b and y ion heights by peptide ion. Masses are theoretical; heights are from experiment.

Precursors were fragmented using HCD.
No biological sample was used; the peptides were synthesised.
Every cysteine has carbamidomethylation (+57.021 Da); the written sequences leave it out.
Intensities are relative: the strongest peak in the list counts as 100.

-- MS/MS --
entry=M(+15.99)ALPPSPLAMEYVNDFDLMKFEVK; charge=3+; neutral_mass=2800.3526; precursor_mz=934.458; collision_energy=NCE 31
| Peak m/z | int | assignment |
| ----- | ----- | ----- |
| 147.11 | 5 | y1 |
| 219.08 | 72 | b2 |
| 246.18 | 10 | y2 |
| 332.16 | 99 | b3 |
| 375.22 | 4 | y3 |
| 429.22 | 3 | b4 |
| 522.29 | 8 | y4 |
| 650.39 | 6 | y5 |
| 693.34 | 6 | y11(2+) |
| 781.43 | 5 | y6 |
| 824.41 | 43 | y13(2+) |
| 894.51 | 7 | y7 |
| 1009.54 | 7 | y8 |
| 1095.04 | 9 | y18(2+) |
| 1154.56 | 4 | b11 |
| 1156.61 | 8 | y9 |
| 1235.61 | 100 | y21(2+) |
| 1271.63 | 5 | y10 |
| 1385.68 | 7 | y11 |

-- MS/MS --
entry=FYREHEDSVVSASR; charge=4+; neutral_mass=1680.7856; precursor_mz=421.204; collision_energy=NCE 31
| Peak m/z | int | assignment |
| ----- | ----- | ----- |
| 175.12 | 11 | y1 |
| 210.61 | 3 | y4(2+) |
| 260.15 | 1 | y5(2+) |
| 262.15 | 19 | y2 |
| 311.14 | 1 | b2 |
| 333.19 | 19 | y3 |
| 355.49 | 2 | b8(3+) |
| 367.17 | 7 | b5(2+) |
| 420.22 | 100 | y4 |
| 431.70 | 13 | b6(2+) |
| 467.24 | 2 | b3 |
| 489.21 | 45 | b7(2+) |
| 532.73 | 63 | b8(2+) |
| 582.26 | 9 | b9(2+) |
| 596.28 | 1 | b4 |
| 733.34 | 9 | b5 |
| 862.38 | 2 | b6 |
| 977.41 | 3 | b7 |
| 1064.44 | 4 | b8 |
| 1163.51 | 1 | b9 |

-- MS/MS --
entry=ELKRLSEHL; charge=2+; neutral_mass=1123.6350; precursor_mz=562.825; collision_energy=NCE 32
| Peak m/z | int | assignment |
| ----- | ----- | ----- |
| 269.16 | 37 | y2 |
| 497.28 | 100 | b8(2+) |
| 498.30 | 14 | y8(2+) |
| 856.49 | 41 | b7 |
| 882.52 | 9 | y7 |

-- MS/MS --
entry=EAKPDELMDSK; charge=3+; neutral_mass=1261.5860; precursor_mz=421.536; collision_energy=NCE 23
| Peak m/z | int | assignment |
| ----- | ----- | ----- |
| 147.11 | 4 | y1 |
| 175.09 | 1 | y3(2+) |
| 201.09 | 1 | b2 |
| 234.14 | 43 | y2 |
| 240.61 | 9 | y4(2+) |
| 297.15 | 10 | y5(2+) |
| 349.17 | 34 | y3 |
| 467.71 | 1 | y8(2+) |
| 480.21 | 100 | y4 |
| 531.76 | 3 | y9(2+) |
| 541.26 | 1 | b5 |
| 567.28 | 2 | y10(2+) |
| 593.30 | 24 | y5 |
| 670.30 | 7 | b6 |
| 722.34 | 2 | y6 |
| 783.39 | 2 | b7 |
| 837.37 | 1 | y7 |
| 934.42 | 2 | y8 |

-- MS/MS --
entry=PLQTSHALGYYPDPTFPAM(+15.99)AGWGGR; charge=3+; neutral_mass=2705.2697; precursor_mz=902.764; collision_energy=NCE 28
| Peak m/z | int | assignment |
| ----- | ----- | ----- |
| 175.12 | 6 | y1 |
| 211.14 | 8 | b2 |
| 232.14 | 3 | y2 |
| 289.16 | 6 | y3 |
| 339.20 | 8 | b3 |
| 368.19 | 3 | b7(2+) |
| 411.19 | 10 | y8(2+) |
| 424.73 | 3 | b8(2+) |
| 453.25 | 6 | b9(2+) |
| 459.72 | 40 | y9(2+) |
| 532.26 | 7 | y5 |
| 533.25 | 24 | y10(2+) |
| 534.78 | 16 | b10(2+) |
| 603.30 | 11 | y6 |
| 616.31 | 10 | b11(2+) |
| 632.30 | 49 | y12(2+) |
| 664.34 | 5 | b6 |
| 722.35 | 14 | b13(2+) |
| 735.38 | 10 | b7 |
| 738.34 | 28 | y14(2+) |
| 750.34 | 5 | y7 |
| 819.87 | 8 | y15(2+) |
| 821.37 | 15 | y8 |
| 848.46 | 15 | b8 |
| 894.93 | 7 | b16(2+) |
| 905.48 | 13 | b9 |
| 918.43 | 100 | y9 |
| 1065.49 | 21 | y10 |
| 1068.55 | 42 | b10 |
| 1116.53 | 5 | b21(2+) |
| 1166.54 | 8 | y11 |
| 1231.61 | 56 | b11 |
| 1263.59 | 27 | y12 |
| 1378.62 | 6 | y13 |
| 1443.69 | 24 | b13 |
| 1475.67 | 16 | y14 |

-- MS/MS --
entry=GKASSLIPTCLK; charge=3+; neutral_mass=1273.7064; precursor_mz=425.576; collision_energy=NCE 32
| Peak m/z | int | assignment |
| ----- | ----- | ----- |
| 147.11 | 6 | y1 |
| 186.12 | 8 | b2 |
| 257.16 | 2 | b3 |
| 260.20 | 8 | y2 |
| 309.67 | 36 | y5(2+) |
| 344.19 | 3 | b4 |
| 420.23 | 24 | y3 |
| 431.22 | 6 | b5 |
| 521.28 | 29 | y4 |
| 544.31 | 47 | b6 |
| 618.33 | 100 | y5 |
| 657.39 | 3 | b7 |
| 731.41 | 2 | y6 |

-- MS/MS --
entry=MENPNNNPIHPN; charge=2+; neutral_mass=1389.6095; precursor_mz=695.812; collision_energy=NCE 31
| Peak m/z | int | assignment |
| ----- | ----- | ----- |
| 133.06 | 6 | y1 |
| 230.11 | 85 | y2 |
| 261.09 | 78 | b2 |
| 367.17 | 35 | y3 |
| 375.13 | 42 | b3 |
| 508.75 | 98 | y9(2+) |
| 565.77 | 30 | y10(2+) |
| 577.31 | 75 | y5 |
| 630.29 | 4 | y11(2+) |
| 691.35 | 24 | y6 |
| 805.40 | 19 | y7 |
| 814.31 | 8 | b7 |
| 919.44 | 19 | y8 |
| 1016.49 | 100 | y9 |
| 1130.53 | 19 | y10 |
| 1161.51 | 10 | b10 |

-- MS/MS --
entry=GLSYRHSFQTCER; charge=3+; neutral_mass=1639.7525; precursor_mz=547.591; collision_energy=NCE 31
| Peak m/z | int | assignment |
| ----- | ----- | ----- |
| 171.11 | 12 | b2 |
| 175.12 | 17 | y1 |
| 258.14 | 3 | b3 |
| 304.16 | 2 | y2 |
| 357.69 | 7 | b6(2+) |
| 401.20 | 10 | b7(2+) |
| 464.19 | 5 | y3 |
| 474.74 | 5 | b8(2+) |
| 532.73 | 3 | y8(2+) |
| 538.77 | 28 | b9(2+) |
| 565.24 | 20 | y4 |
| 577.31 | 4 | b5 |
| 610.78 | 6 | y9(2+) |
| 692.31 | 14 | y10(2+) |
| 693.30 | 20 | y5 |
| 714.37 | 6 | b6 |
| 735.83 | 100 | y11(2+) |
| 801.40 | 3 | b7 |
| 840.37 | 9 | y6 |
| 927.40 | 4 | y7 |
| 948.47 | 5 | b8 |

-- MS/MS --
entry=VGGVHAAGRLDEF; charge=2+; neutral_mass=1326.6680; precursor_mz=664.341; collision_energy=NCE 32
| Peak m/z | int | assignment |
| ----- | ----- | ----- |
| 157.10 | 4 | b2 |
| 214.12 | 24 | b3 |
| 295.13 | 1 | y2 |
| 313.19 | 5 | b4 |
| 403.23 | 5 | b9(2+) |
| 410.16 | 1 | y3 |
| 450.25 | 25 | b5 |
| 459.77 | 2 | b10(2+) |
| 508.25 | 100 | y9(2+) |
| 517.28 | 24 | b11(2+) |
| 521.28 | 16 | b6 |
| 523.24 | 1 | y4 |
| 557.79 | 5 | y10(2+) |
| 581.80 | 17 | b12(2+) |
| 586.30 | 10 | y11(2+) |
| 592.32 | 6 | b7 |
| 614.81 | 28 | y12(2+) |
| 649.34 | 1 | b8 |
| 679.34 | 2 | y5 |
| 736.36 | 16 | y6 |
| 805.44 | 1 | b9 |
| 807.40 | 45 | y7 |
| 878.44 | 71 | y8 |
| 1015.50 | 37 | y9 |
| 1033.55 | 2 | b11 |
| 1114.56 | 1 | y10 |
| 1162.60 | 1 | b12 |
| 1171.59 | 2 | y11 |
| 1228.61 | 2 | y12 |